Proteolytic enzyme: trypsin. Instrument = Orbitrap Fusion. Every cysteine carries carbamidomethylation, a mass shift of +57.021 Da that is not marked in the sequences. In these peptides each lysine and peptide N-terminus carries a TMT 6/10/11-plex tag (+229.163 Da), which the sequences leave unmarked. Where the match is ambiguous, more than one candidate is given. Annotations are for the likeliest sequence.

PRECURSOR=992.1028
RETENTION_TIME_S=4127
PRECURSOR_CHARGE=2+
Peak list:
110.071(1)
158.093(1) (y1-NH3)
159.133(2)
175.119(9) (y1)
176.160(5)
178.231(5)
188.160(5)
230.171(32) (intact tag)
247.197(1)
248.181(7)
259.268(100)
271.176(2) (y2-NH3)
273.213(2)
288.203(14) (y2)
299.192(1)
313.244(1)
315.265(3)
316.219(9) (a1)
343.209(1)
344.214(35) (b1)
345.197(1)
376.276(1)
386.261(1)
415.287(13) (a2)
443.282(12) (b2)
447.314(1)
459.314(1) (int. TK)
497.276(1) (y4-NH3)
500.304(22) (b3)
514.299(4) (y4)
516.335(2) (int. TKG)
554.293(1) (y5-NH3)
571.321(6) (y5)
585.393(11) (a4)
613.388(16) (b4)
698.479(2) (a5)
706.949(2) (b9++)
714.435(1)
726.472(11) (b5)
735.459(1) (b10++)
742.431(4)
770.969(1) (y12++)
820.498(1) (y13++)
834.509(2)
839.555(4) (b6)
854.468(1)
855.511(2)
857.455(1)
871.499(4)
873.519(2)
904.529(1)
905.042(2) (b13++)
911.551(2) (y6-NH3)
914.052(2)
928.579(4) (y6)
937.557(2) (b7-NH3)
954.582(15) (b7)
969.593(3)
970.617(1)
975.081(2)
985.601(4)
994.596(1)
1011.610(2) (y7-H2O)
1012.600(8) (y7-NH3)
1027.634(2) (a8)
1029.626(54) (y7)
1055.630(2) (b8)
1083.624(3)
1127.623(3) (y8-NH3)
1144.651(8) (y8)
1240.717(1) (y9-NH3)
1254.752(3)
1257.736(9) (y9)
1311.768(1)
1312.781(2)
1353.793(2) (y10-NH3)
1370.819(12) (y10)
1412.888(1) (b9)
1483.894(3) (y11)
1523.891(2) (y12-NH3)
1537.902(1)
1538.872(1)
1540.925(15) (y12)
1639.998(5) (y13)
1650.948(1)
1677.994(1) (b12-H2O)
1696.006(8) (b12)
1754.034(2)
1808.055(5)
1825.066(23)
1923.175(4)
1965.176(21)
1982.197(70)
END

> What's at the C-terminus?
The residue is arginine (R).

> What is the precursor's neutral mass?
1982.191 Da; that is (m/z − 1.00728) times 2.

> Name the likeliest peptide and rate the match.
1. NVGILLDTKGPEIR: 0.99

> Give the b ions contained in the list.
b1, b2, b3, b4, b5, b6, b7, b8, b9, b10, b12 and b13.

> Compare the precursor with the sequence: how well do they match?
Against the calculated m/z of 992.1038, the error is -1.0 ppm.

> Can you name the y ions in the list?
y1, y2, y4, y5, y6, y7, y8, y9, y10, y11, y12 and y13.